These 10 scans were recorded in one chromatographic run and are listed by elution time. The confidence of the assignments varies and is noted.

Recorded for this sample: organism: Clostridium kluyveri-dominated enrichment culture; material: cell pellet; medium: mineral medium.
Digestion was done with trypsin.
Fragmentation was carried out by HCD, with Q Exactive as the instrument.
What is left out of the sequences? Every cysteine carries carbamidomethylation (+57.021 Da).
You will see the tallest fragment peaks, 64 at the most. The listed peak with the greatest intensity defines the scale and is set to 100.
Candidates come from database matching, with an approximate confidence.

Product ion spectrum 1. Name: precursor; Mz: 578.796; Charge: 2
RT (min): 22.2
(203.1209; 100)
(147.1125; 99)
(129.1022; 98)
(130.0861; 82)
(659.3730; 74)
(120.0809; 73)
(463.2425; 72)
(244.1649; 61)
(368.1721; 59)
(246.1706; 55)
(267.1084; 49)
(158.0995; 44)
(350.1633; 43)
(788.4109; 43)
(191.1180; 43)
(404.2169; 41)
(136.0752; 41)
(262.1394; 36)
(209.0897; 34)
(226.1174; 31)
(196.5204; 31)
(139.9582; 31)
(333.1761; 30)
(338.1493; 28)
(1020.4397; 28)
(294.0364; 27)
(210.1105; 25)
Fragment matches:
| m/z | ion |
|---|---|
| 147.1125 | y1 +K |
| 262.1394 | y2 +D |
| 333.1761 | y3 +A |
| 404.2169 | y4 +A |
| 659.3730 | y7 +ALA |
| 788.4109 | y8 +E |
| 463.2425 | y9++ +H |
| 368.1721 | b3 +MVH |
| 129.1022 | y1-H2O |
| 130.0861 | y1-NH3 |
| 350.1633 | b3-H2O |
| 203.1209 | a2 |
| 267.1084 | internal HE |
Proposed sequence: MVHEALAAADK picked at isotope +1 (99%)
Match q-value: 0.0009
Measured neutral mass: 1155.577 Da (M+1 peak)

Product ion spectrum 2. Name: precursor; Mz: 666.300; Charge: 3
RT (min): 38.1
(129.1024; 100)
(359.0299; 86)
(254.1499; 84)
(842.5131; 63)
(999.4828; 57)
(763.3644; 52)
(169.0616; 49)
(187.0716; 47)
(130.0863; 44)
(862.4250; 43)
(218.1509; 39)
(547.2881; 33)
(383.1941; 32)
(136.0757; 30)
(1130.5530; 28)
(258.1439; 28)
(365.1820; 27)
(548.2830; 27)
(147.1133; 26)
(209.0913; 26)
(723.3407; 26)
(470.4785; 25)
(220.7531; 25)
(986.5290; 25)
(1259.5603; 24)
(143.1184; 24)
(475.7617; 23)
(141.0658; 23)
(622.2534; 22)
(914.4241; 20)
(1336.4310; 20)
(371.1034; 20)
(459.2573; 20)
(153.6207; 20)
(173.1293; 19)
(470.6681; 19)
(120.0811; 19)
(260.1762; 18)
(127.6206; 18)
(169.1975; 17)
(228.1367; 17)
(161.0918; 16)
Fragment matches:
| m/z | ion |
|---|---|
| 147.1133 | y1 +K |
| 218.1509 | y2 +A |
| 547.2881 | y5 +NNT |
| 763.3644 | y7 +TD |
| 862.4250 | y8 +V |
| 999.4828 | y9 +H |
| 1259.5603 | y11 +EM |
| 187.0716 | b2 +EG |
| 129.1024 | y1-H2O |
| 130.0863 | y1-NH3 |
| 169.0616 | b2-H2O |
| 383.1941 | b4-H2O |
Proposed sequence: EGITSTM(ox)EMHVTDNNTAK picked at isotope +2 (80%); EGITSTMEM(ox)HVTDNNTAK picked at isotope +2 (10%)
The fragments leave the site open.
Measured neutral mass: 1995.878 Da (M+2 peak)

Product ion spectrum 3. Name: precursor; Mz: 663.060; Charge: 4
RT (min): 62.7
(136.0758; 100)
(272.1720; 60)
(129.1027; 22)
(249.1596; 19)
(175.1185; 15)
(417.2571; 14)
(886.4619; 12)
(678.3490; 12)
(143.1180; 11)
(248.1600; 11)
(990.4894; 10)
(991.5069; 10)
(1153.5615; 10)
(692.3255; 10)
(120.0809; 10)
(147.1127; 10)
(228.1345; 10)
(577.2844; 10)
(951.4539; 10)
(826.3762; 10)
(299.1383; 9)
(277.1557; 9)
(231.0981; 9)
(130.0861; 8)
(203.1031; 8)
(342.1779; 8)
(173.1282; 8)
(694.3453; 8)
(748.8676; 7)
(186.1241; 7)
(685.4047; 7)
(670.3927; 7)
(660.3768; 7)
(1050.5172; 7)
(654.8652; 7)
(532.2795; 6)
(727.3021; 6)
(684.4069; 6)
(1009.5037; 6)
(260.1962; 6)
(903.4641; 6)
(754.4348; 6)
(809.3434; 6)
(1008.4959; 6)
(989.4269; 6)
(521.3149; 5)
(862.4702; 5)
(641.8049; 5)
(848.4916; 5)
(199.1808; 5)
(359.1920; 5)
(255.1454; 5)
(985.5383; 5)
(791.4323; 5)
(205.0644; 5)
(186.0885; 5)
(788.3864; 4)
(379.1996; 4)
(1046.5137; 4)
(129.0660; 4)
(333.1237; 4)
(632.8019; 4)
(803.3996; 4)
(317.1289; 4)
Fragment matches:
| m/z | ion |
|---|---|
| 175.1185 | y1 +R |
| 417.2571 | y3 +KN |
| 532.2795 | y4 +D |
| 660.3768 | y5 +K |
| 903.4641 | y7 +NE |
| 990.4894 | y8 +S |
| 1153.5615 | y9 +Y |
| 577.2844 | y9++ |
| 641.8049 | y10++ +E |
| 692.3255 | y11++ +T |
| 748.8676 | y12++ +L |
| 299.1383 | b3 +SPN |
| 727.3021 | b7 |
| 826.3762 | b8 +V |
| 989.4269 | b9 +Y |
| 632.8019 | y10-H2O++ |
| 809.3434 | b8-NH3 |
| 136.0758 | imm(Y) |
Proposed sequence: SPNANENVYYLTEYSNEKDKNR picked at isotope +1 (98%)
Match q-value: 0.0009
Measured neutral mass: 2648.211 Da (M+1 peak)

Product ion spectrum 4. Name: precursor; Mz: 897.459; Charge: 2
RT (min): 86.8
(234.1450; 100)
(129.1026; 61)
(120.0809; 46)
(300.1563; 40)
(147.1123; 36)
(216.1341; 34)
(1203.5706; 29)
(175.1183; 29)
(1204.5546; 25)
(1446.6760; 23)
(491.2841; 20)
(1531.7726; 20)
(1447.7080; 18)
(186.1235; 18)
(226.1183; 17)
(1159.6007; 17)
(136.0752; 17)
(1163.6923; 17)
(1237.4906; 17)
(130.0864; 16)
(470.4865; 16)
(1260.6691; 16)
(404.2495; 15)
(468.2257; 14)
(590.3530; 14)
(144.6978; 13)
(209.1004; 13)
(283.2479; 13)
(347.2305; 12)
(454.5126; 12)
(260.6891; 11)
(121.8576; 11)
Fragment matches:
| m/z | ion |
|---|---|
| 147.1123 | y1 +K |
| 234.1450 | y2 +S |
| 347.2305 | y3 +I |
| 404.2495 | y4 +G |
| 491.2841 | y5 +S |
| 590.3530 | y6 +V |
| 300.1563 | b3 +ADI |
| 1203.5706 | b11 |
| 1446.6760 | b14 +VSG |
| 129.1026 | y1-H2O |
| 130.0864 | y1-NH3 |
| 216.1341 | y2-H2O |
| 120.0809 | imm(F) |
Proposed sequence: ADIFAEGDRIDVSGISK picked at isotope +1 (90%)
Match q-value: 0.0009
Measured neutral mass: 1792.903 Da (M+1 peak)

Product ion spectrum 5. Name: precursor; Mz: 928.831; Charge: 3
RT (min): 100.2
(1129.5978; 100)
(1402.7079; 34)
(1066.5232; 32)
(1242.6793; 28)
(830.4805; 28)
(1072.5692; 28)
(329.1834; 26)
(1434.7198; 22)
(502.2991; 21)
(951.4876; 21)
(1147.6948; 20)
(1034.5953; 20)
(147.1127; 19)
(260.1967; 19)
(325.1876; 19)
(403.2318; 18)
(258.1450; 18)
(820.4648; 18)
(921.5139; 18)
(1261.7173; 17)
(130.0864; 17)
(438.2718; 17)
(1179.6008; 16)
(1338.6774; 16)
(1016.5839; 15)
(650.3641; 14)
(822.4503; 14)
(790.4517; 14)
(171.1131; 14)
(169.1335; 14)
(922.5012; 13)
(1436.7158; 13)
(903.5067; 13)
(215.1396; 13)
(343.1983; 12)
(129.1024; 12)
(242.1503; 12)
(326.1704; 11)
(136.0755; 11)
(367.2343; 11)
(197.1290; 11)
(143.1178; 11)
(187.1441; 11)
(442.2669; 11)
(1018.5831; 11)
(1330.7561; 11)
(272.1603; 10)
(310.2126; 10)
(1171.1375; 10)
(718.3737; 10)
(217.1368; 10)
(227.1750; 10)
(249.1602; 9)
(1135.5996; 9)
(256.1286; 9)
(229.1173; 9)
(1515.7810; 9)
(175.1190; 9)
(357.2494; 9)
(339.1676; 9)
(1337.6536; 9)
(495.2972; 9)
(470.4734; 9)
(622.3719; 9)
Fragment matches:
| m/z | ion |
|---|---|
| 147.1127 | y1 +K |
| 260.1967 | y2 +I |
| 822.4503 | y7 |
| 951.4876 | y8 +E |
| 1066.5232 | y9 +D |
| 1179.6008 | y10 +I |
| 1337.6536 | y12 +GT |
| 1434.7198 | y13 +P |
| 1135.5996 | y21++ |
| 258.1450 | b3 +SGL |
| 329.1834 | b4 +A |
| 442.2669 | b5 +L |
| 650.3641 | b7 +AH |
| 820.4648 | b9 +GI |
| 921.5139 | b10 +T |
| 1034.5953 | b11 +L |
| 1147.6948 | b12 +L |
| 1261.7173 | b13 +N |
| 129.1024 | y1-H2O |
| 130.0864 | y1-NH3 |
| 495.2972 | b6-H2O |
| 903.5067 | b10-H2O |
| 1016.5839 | b11-H2O |
| 622.3719 | b13-H2O++ |
| 1330.7561 | b14-H2O |
| 922.5012 | parent-NH3+++ |
| 143.1178 | internal GL-CO |
| 171.1131 | internal GL |
| 187.1441 | internal IT-CO |
| 197.1290 | internal IT-H2O |
| 215.1396 | internal IT |
| 227.1750 | internal LL |
| 229.1173 | internal ID |
| 242.1503 | internal GLA |
| 256.1286 | internal PGT |
| 272.1603 | internal GIT |
| 136.0755 | imm(Y) |
Proposed sequence: SGLALAHGITLLNSPGTIDEGYRGEIK picked at isotope +2 (99%)
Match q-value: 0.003
Measured neutral mass: 2783.471 Da (M+2 peak)

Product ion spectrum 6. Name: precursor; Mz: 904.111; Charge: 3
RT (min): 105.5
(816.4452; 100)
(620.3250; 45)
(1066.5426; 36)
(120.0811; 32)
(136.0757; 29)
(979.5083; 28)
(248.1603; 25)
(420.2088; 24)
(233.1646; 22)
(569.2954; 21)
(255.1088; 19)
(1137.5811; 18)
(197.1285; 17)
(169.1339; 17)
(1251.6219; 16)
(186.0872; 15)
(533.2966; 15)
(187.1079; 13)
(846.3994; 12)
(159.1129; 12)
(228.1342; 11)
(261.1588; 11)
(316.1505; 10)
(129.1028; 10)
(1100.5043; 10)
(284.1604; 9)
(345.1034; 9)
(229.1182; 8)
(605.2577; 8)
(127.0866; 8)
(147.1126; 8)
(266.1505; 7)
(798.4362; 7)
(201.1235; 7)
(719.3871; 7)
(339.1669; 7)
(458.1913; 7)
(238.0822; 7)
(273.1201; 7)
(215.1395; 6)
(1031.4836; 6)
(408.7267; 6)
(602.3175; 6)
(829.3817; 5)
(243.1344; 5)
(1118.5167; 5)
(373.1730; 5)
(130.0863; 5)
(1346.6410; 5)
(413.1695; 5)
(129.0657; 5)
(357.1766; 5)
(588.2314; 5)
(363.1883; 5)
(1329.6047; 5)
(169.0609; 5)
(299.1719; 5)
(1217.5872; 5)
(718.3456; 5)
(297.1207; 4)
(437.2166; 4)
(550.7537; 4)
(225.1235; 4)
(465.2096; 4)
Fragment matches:
| m/z | ion |
|---|---|
| 147.1126 | y1 +K |
| 248.1603 | y2 +T |
| 363.1883 | y3 +D |
| 420.2088 | y4 +G |
| 533.2966 | y5 +L |
| 620.3250 | y6 +S |
| 719.3871 | y7 +V |
| 816.4452 | y8 +P |
| 408.7267 | y8++ |
| 979.5083 | y9 +Y |
| 1066.5426 | y10 +S |
| 1137.5811 | y11 +A |
| 569.2954 | y11++ |
| 1251.6219 | y12 +N |
| 261.1588 | b2 +FL |
| 605.2577 | b5 +N(deam)ND |
| 718.3456 | b6 +L |
| 846.3994 | b7 +Q |
| 1031.4836 | b9 +GQ |
| 1118.5167 | b10 +S |
| 1217.5872 | b11 +V |
| 129.1028 | y1-H2O |
| 130.0863 | y1-NH3 |
| 602.3175 | y6-H2O |
| 798.4362 | y8-H2O |
| 588.2314 | b5-NH3 |
| 829.3817 | b7-NH3 |
| 1100.5043 | b10-H2O |
| 1329.6047 | b12-NH3 |
| 233.1646 | a2 |
| 159.1129 | internal SV-CO |
| 169.1339 | internal PV-CO |
| 186.0872 | internal QG |
| 187.1079 | internal SV |
| 197.1285 | internal PV |
| 201.1235 | internal SL |
| 215.1395 | internal EI-CO |
| 225.1235 | internal EI-H2O |
| 228.1342 | internal IN |
| 229.1182 | internal LN(deam) |
| 243.1344 | internal EI |
| 255.1088 | internal GQS-H2O |
| 266.1505 | internal PVS-H2O |
| 273.1201 | internal GQS |
| 284.1604 | internal PVS |
| 299.1719 | internal LQG |
| 316.1505 | internal SVE |
| 345.1034 | internal N(deam)ND |
| 357.1766 | internal DLQ |
| 373.1730 | internal SLGD |
| 458.1913 | internal LN(deam)ND |
| 120.0811 | imm(F) |
| 136.0757 | imm(Y) |
Proposed sequence: FLN(deam)NDLQGQSVEINASYPVSLGDTK (60%); FLNN(deam)DLQGQSVEINASYPVSLGDTK (35%)
The fragments leave the site open.
Measured neutral mass: 2709.311 Da

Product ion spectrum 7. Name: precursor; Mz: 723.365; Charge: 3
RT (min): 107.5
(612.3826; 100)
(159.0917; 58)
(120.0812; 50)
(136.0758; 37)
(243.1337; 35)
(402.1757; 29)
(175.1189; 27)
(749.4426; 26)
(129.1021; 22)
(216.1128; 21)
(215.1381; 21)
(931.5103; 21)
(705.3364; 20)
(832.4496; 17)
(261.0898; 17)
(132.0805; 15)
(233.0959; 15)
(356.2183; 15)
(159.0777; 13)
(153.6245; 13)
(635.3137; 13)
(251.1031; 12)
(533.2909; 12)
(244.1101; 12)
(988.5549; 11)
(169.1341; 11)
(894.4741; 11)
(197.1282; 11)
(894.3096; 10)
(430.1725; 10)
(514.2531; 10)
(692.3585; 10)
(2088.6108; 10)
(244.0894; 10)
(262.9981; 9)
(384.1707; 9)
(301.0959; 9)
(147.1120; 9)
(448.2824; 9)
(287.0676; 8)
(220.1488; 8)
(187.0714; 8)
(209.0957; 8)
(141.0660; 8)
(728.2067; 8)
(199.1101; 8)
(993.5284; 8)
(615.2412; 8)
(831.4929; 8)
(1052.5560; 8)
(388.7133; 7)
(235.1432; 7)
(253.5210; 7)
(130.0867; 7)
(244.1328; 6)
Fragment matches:
| m/z | ion |
|---|---|
| 175.1189 | y1 +R |
| 612.3826 | y5 |
| 749.4426 | y6 +H |
| 635.3137 | y11++ |
| 187.0714 | b2 +GE |
| 430.1725 | b4 +GW |
| 159.0777 | a2 |
| 402.1757 | a4 |
| 356.2183 | internal IEL |
| 384.1707 | internal M(ox)VH |
| 159.0917 | imm(W) |
Proposed sequence: GEGWIELLGCGM(ox)VHPQVLR picked at isotope +1 (90%)
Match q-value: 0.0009
Measured neutral mass: 2167.073 Da (M+1 peak)

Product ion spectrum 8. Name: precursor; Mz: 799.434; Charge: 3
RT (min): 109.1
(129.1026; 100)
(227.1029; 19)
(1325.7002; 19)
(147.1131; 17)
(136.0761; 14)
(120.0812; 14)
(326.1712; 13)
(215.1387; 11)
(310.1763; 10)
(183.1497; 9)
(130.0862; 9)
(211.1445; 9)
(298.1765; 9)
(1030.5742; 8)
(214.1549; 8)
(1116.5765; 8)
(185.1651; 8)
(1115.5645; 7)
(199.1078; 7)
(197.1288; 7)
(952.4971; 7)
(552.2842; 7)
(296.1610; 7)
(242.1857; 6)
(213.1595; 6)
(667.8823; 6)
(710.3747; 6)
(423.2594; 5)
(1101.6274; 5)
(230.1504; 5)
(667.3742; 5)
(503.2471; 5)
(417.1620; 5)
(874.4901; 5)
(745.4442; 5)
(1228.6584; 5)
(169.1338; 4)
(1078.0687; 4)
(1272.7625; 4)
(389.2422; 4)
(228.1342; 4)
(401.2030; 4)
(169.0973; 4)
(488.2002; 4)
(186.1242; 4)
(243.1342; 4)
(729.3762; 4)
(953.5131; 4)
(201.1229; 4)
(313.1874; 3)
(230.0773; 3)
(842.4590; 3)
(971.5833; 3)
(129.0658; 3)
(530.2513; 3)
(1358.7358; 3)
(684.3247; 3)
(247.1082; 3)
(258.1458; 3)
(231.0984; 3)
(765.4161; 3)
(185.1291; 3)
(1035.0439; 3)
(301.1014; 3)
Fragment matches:
| m/z | ion |
|---|---|
| 147.1131 | y1 +K |
| 389.2422 | y3 +IE |
| 745.4442 | y7 |
| 874.4901 | y8 +E |
| 1030.5742 | y10 +GV |
| 1101.6274 | y11 +A |
| 1358.7358 | y14 +AAN(deam) |
| 185.1291 | b2 +AL |
| 129.1026 | y1-H2O |
| 130.0862 | y1-NH3 |
| 258.1458 | y2-H2O |
| 296.1610 | b3-H2O |
Proposed sequence: ALEEPVRQIAAN(deam)AGVEGSVIIEK picked at isotope +2 (80%); ALEEPVRQ(deam)IAANAGVEGSVIIEK picked at isotope +2 (5%)
Measured neutral mass: 2395.280 Da (M+2 peak)

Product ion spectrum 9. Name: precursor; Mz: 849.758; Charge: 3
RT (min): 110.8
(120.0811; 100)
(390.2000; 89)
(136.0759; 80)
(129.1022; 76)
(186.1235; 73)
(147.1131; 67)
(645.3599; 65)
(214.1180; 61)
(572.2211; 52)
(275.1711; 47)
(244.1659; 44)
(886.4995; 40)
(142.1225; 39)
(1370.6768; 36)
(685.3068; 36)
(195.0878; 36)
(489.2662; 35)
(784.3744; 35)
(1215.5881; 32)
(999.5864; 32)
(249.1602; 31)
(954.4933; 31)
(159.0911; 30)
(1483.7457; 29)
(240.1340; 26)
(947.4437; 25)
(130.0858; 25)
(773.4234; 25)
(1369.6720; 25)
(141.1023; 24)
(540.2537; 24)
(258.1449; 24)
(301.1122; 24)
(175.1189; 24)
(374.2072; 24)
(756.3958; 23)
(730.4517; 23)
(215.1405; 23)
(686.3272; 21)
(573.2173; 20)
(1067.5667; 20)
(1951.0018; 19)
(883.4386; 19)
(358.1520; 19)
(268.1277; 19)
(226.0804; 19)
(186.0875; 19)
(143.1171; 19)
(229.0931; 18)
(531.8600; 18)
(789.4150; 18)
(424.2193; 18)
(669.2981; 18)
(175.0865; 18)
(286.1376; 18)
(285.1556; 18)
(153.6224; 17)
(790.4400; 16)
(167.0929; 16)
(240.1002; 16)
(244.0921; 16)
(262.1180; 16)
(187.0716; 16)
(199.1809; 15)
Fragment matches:
| m/z | ion |
|---|---|
| 147.1131 | y1 +K |
| 275.1711 | y3 +GA |
| 390.2000 | y4 +N(deam) |
| 489.2662 | y5 +V |
| 645.3599 | y7 +GV |
| 773.4234 | y8 +Q |
| 886.4995 | y9 +I |
| 999.5864 | y10 +I |
| 195.0878 | b2 +GH |
| 358.1520 | b3 +Y |
| 686.3272 | b7 |
| 947.4437 | b9 +FN |
| 129.1022 | y1-H2O |
| 130.0858 | y1-NH3 |
| 258.1449 | y3-NH3 |
| 756.3958 | y8-NH3 |
| 540.2537 | b5-H2O |
| 167.0929 | a2 |
| 244.0921 | internal N(deam)GA |
| 285.1556 | internal QGV |
| 120.0811 | imm(F) |
| 136.0759 | imm(Y) |
Proposed sequence: GHYSIGAFNINNMEIIQGVVN(deam)GAK (99%)
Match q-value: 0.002
Measured neutral mass: 2546.252 Da

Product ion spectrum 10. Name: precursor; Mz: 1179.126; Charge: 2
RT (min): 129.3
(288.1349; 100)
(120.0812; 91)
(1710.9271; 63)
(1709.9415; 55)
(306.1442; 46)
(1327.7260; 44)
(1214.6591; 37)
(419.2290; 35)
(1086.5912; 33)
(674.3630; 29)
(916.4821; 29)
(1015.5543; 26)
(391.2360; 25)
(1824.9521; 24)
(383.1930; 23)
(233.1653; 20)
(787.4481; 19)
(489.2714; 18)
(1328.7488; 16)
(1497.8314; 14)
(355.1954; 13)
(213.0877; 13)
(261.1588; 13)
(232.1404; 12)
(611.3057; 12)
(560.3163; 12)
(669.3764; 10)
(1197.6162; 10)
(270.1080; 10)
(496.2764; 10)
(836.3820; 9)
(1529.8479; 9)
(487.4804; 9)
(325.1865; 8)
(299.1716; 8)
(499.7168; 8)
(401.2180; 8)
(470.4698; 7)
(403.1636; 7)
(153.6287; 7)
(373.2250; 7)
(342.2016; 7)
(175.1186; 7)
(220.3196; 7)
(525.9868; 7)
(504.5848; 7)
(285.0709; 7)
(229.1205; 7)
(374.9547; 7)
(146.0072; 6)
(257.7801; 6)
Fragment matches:
| m/z | ion |
|---|---|
| 175.1186 | y1 +R |
| 232.1404 | y2 +G |
| 489.2714 | y5 +GSI |
| 560.3163 | y6 +A |
| 674.3630 | y7 +N |
| 787.4481 | y8 +I |
| 916.4821 | y9 +E |
| 1015.5543 | y10 +V |
| 1086.5912 | y11 +A |
| 1214.6591 | y12 +Q |
| 1327.7260 | y13 +I |
| 1497.8314 | y15 +GI |
| 1709.9415 | y17 +PD |
| 1824.9521 | y18 +D |
| 306.1442 | b3 +GTF |
| 419.2290 | b4 +I |
| 1197.6162 | y12-NH3 |
| 288.1349 | b3-H2O |
| 401.2180 | b4-H2O |
| 391.2360 | a4 |
| 213.0877 | internal DP |
| 229.1205 | internal ID |
| 233.1653 | internal FI-CO |
| 261.1588 | internal FI |
| 270.1080 | internal PDG |
| 299.1716 | internal QAV |
| 342.2016 | internal IID |
| 383.1930 | internal PDGI |
| 496.2764 | internal PDGII |
| 120.0812 | imm(F) |
Proposed sequence: GTFIIDPDGIIQAVEINAGSIGR picked at isotope +1 (99%)
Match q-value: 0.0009
Measured neutral mass: 2356.237 Da (M+1 peak)